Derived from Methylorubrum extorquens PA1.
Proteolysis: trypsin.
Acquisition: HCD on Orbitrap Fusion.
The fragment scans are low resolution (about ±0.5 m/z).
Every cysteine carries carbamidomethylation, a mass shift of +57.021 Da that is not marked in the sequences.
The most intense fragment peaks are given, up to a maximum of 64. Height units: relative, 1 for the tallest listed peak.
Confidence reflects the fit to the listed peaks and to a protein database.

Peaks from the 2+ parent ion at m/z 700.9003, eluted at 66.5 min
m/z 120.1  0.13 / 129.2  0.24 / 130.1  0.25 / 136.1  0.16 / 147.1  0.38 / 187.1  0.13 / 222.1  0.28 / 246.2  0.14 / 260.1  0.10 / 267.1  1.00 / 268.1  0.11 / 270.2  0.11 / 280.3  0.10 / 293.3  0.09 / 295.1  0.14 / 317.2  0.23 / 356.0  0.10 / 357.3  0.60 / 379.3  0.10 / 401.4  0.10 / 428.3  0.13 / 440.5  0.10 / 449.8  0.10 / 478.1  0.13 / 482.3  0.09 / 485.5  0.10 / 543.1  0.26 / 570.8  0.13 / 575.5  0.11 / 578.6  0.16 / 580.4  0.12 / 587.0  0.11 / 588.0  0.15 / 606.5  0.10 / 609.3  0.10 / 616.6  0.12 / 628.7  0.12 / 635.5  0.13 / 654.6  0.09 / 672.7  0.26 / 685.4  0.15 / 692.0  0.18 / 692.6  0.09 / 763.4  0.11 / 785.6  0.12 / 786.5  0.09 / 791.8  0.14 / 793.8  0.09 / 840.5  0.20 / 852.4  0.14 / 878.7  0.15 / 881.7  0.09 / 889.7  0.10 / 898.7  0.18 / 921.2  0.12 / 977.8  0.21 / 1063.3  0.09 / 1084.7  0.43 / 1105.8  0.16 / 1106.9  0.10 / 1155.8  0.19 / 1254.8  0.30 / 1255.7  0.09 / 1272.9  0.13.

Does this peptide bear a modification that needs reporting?
Nope.

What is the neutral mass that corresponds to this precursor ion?
Subtract 1.00728 from the m/z and multiply the result by 2: 1399.786 Da.

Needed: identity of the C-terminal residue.
Lysine (K)

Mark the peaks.
y1-18: 129.2
y1-17: 130.1
y1: 147.1
y2: 246.2
y3: 317.2
b3: 401.4
y6: 616.6
y12(2+): 635.5
precursor-18(2+): 692.0
b7: 785.6
b8: 898.7
b10: 1084.7
b11: 1155.8
b12: 1254.8
b12+i: 1255.7

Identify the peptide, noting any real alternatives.
MLRGVDILADAVK
ID confidence: firm, 99%
Runners-up: -

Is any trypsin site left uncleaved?
missed=1; after R3.

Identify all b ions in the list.
b3, b7, b8, b10, b11 and b12.

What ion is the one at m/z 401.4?
The peak at m/z 401.4 belongs to b3, i.e. the first 3 residues (MLR), charge 1+.